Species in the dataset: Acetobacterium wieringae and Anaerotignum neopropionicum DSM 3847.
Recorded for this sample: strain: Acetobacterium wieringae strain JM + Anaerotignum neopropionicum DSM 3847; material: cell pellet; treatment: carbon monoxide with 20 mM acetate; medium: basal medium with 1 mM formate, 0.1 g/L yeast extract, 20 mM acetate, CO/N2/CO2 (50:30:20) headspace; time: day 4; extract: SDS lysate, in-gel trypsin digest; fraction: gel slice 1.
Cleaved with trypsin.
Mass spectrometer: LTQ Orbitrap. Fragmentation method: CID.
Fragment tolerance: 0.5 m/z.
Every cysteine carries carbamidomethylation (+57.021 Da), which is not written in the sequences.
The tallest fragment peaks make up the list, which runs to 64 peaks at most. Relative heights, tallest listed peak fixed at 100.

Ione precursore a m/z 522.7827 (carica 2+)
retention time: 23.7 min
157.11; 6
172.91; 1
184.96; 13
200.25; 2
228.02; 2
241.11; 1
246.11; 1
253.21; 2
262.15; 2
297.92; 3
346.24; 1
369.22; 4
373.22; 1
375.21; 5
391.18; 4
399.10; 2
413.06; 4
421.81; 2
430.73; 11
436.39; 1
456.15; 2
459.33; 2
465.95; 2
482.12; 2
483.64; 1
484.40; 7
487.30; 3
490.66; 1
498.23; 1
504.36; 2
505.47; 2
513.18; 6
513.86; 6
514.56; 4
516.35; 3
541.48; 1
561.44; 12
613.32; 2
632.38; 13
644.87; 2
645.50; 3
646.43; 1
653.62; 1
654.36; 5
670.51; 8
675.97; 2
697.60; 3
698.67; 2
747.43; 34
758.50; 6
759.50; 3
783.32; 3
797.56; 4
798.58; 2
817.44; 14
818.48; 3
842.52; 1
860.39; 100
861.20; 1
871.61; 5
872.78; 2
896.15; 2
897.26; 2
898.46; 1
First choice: AILDAGLEDK
Match confidence: 99%
Runners-up: -
Modifications: none; Monoisotopic mass: 1043.5499 Da; Error: +0.9 ppm; Protein: Formate dehydrogenase subunit alpha (fdhF, A0A1F2PKE7); Position in protein: 442-451; Order taken from the database: A1-I2, D9-K10
Labelled peaks: a2 at 157.11, b2 at 184.96, y2 at 262.15, y3 at 391.18, b4 at 413.06, y8^2+ at 430.73, b5 at 484.40, y4 at 504.36, prec-H2O^2+ at 513.86, y5 at 561.44, y6 at 632.38, b7 at 654.36, y7 at 747.43, b8 at 783.32, y8 at 860.39, y8 isotope at 861.20